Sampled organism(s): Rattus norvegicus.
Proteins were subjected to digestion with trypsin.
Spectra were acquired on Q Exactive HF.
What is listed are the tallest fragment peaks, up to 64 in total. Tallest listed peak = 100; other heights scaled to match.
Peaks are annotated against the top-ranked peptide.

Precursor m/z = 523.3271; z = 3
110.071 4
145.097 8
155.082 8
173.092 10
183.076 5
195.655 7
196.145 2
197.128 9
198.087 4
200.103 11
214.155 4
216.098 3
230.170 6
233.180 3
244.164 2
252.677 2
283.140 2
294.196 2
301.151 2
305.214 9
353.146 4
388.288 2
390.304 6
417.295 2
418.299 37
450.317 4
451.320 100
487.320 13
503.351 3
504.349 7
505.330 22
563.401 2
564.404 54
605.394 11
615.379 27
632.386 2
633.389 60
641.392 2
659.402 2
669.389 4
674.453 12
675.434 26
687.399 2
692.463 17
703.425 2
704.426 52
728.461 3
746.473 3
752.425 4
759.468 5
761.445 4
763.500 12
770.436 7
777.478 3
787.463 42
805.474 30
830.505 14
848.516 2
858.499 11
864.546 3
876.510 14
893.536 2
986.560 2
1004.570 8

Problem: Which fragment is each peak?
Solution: y1+ 451.32, y2+ 564.40, y3+ 692.46, y4+ 763.50, y5+ 864.55, b1+ 418.30, b2+ 505.33, b3+ 633.39, b4+ 704.43, b5+ 805.47, b6+ 876.51, b7+ 1004.57, y3-H2O+ 674.45, y3-NH3+ 675.43, y4-NH3+ 746.47, b2-H2O+ 487.32, b3-H2O+ 615.38, b4-NH3+ 687.40, b5-H2O+ 787.46, b6-H2O+ 858.50, b7-H2O+ 986.56, a1+ 390.30, a3+ 605.39, a5+ 777.48, a6+ 848.52, internal AT-CO 145.10, internal AT-H2O 155.08, internal AT 173.09, internal SQ-H2O 198.09, internal QA 200.10, internal SQ 216.10, internal QAT-H2O 283.14, internal QAT 301.15, cleaved tag 305.21

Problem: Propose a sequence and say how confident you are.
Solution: [+304.2071]-ISQATAQIK[+304.2071]
Estimated confidence: firm

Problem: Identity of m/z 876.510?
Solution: m/z 876.510 is assigned as b6+, that is, the first 6 residues (ISQATA), charge 1+.